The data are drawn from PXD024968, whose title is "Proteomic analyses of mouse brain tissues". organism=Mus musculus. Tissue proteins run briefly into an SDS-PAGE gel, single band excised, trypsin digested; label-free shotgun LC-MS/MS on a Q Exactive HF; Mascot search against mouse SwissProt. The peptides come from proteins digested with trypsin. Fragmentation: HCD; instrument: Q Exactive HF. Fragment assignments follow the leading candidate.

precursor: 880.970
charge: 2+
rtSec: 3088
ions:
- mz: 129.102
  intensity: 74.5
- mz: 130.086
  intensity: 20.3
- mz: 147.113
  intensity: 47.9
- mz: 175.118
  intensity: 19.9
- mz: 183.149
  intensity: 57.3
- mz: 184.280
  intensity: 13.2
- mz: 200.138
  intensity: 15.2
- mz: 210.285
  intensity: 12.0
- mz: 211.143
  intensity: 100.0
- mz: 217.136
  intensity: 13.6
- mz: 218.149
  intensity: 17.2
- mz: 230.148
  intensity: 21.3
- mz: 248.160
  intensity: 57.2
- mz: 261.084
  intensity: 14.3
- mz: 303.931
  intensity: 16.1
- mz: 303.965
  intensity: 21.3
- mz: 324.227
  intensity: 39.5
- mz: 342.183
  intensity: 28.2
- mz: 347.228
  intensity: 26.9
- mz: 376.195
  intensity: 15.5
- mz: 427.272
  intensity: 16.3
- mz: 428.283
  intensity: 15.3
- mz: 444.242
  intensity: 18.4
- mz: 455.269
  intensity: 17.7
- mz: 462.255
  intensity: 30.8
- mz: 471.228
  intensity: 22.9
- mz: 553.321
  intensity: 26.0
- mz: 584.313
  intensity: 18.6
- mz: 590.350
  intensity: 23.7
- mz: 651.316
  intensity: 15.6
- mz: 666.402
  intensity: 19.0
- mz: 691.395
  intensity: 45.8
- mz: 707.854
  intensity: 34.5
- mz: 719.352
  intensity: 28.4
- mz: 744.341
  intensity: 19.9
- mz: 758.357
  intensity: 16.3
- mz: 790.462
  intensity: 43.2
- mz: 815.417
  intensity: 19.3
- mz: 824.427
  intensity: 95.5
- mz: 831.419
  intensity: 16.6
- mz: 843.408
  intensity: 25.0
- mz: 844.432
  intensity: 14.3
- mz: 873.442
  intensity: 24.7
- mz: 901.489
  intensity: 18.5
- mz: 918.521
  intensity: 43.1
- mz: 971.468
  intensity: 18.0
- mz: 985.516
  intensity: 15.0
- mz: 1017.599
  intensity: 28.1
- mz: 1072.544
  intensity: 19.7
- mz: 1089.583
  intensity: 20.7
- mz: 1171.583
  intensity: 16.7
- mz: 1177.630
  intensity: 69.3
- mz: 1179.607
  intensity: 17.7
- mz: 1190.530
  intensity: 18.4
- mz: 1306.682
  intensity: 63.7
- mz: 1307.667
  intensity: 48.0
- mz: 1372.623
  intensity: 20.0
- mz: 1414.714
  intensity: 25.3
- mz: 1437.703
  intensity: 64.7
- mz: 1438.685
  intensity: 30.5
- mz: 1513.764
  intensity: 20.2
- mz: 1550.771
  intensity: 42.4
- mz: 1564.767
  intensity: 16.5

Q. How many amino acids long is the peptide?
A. The peptide has 15 residues.

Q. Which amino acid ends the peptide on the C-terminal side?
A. Lysine, i.e. K.

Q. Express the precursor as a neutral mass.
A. 1759.925 Da, from (m/z − 1.00728) × 2.

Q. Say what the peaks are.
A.
mz,ion
129.102,y1-H2O
130.086,y1-NH3
147.113,y1
183.149,a2
211.143,b2
230.148,y2-H2O
248.160,y2
324.227,b3
342.183,int. PLM
347.228,y3
427.272,a4
444.242,y4-H2O
455.269,b4
462.255,y4
471.228,int. PLME
584.313,b5
590.350,y5
691.395,y6
707.854,b12 2+
719.352,y12 2+
744.341,b6
790.462,y7
815.417,y14-H2O 2+
824.427,y14 2+
843.408,b7
901.489,y8-NH3
918.521,y8
971.468,b8
1017.599,y9
1171.583,b10
1177.630,y10
1306.682,y11
1414.714,b12
1437.703,y12
1513.764,b13
1550.771,y13

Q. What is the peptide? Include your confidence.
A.
1) LPLMEC[Carbamidomethyl]VQVTKDVTK, probability 99%

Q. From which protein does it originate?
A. ATP-dependent 6-phosphofructokinase, muscle type (Pfkm, P47857), residues 346 to 360.

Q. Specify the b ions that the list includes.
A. b2, b3, b4, b5, b6, b7, b8, b10, b12 and b13.